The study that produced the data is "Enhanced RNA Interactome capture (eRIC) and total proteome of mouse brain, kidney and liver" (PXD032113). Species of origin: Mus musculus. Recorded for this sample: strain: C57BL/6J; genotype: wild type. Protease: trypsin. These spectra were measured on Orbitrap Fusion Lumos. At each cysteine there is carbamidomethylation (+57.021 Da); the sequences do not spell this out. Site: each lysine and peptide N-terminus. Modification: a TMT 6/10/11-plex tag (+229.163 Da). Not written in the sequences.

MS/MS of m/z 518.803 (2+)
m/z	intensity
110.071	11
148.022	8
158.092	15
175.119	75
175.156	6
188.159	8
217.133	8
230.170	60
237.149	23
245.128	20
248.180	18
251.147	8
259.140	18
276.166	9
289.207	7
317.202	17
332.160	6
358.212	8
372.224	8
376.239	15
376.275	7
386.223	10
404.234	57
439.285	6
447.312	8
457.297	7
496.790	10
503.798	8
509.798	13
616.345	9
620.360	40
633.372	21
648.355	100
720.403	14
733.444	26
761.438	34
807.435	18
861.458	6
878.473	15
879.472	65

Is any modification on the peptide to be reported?
None.

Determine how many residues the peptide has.
A total of 7 residues.

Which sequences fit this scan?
{"SSPFLTR": "95%"}

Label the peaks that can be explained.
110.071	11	?
148.022	8	?
158.092	15	y1-NH3
175.119	75	y1
175.156	6	?
188.159	8	?
217.133	8	internal-PF-CO
230.170	60	whole tag
237.149	23	?
245.128	20	internal-PF
248.180	18	?
251.147	8	?
259.140	18	y2-NH3
276.166	9	y2
289.207	7	a1
317.202	17	b1
332.160	6	internal-SPF
358.212	8	internal-PFL
372.224	8	y3-NH3
376.239	15	a2
376.275	7	?
386.223	10	b2-H2O
404.234	57	b2
439.285	6	?
447.312	8	?
457.297	7	?
496.790	10	?
503.798	8	?
509.798	13	precursor-H2O++
616.345	9	y5-NH3
620.360	40	a4
633.372	21	y5
648.355	100	b4
720.403	14	y6
733.444	26	a5
761.438	34	b5
807.435	18	?
861.458	6	?
878.473	15	?
879.472	65	?

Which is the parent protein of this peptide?
Roquin-2 (Rc3h2, P0C090), residues 578 to 584.